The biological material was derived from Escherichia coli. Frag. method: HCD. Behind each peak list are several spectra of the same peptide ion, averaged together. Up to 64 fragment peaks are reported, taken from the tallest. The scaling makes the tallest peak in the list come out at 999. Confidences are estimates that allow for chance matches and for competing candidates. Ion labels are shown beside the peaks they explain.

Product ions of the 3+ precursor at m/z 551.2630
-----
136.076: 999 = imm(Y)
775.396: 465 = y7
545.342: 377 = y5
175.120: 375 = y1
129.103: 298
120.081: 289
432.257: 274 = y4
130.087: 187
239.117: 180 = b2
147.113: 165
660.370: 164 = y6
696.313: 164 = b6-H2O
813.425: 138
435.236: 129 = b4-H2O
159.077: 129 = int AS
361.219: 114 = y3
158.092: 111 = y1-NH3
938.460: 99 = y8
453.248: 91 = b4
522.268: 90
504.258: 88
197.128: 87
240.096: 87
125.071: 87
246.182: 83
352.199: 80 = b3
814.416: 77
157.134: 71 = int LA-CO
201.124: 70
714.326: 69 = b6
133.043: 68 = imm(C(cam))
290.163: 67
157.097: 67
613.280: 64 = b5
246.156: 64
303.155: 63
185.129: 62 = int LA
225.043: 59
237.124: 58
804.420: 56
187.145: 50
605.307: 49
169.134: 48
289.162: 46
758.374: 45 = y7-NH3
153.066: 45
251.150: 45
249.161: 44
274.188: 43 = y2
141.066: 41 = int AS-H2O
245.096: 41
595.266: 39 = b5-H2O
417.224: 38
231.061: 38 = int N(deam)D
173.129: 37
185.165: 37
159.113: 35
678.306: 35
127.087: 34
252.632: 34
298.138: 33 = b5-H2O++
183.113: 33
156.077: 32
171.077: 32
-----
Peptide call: HTLTC(cam)TYN(deam)DLASVR
Confidence: 99%
Modifications: carbamidomethylation on C5 and deamidation on N8
Intensity explained: 60%
Backbone bonds with an ion: 12 of 13